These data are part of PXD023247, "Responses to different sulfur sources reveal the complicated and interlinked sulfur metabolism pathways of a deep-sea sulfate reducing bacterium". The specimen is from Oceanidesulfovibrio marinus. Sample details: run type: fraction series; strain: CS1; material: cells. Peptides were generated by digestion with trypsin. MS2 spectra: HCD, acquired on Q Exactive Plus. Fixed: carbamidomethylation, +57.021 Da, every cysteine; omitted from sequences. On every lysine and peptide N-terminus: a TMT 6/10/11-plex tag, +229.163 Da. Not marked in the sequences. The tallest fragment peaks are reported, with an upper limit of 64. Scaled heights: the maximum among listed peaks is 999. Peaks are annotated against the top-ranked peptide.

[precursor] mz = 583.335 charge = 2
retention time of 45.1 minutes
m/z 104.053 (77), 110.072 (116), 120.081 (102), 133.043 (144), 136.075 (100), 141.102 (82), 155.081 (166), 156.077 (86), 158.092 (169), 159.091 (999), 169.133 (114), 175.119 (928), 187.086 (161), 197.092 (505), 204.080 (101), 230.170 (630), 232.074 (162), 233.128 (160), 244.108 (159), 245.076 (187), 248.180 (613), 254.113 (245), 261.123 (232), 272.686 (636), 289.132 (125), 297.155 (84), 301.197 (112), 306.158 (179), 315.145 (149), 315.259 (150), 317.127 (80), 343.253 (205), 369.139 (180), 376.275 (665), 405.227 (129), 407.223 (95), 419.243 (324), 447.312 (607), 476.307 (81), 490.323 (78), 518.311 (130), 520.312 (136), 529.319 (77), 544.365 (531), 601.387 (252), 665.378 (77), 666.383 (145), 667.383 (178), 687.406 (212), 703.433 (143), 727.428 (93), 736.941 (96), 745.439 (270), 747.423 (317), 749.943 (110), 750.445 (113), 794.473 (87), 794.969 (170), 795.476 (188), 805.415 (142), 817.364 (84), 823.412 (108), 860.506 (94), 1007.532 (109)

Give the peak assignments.
175.119 (y1+ +R), 306.158 (y2+ +M), 419.243 (y3+ +L), 823.412 (y7+), 343.253 (b1+ +I), 490.323 (b2+ +F), 747.423 (b5+ +AAD), 860.506 (b6+ +L), 158.092 (y1-NH3+), 289.132 (y2-NH3+), 315.259 (a1+), 104.053 (immonium M), 120.081 (immonium F), 230.170 (intact tag)

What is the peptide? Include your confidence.
IFAADLMR
P(correct): 0.98

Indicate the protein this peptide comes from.
Hypoxanthine phosphoribosyltransferase (hpt, A0A6P1ZIJ2), residues 46 to 53.

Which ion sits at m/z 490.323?
At m/z 490.323 the ion is b2+, which denotes the first 2 residues (IF), charge 1+.

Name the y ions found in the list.
y1, y2, y3 and y7.

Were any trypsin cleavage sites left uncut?
There are none.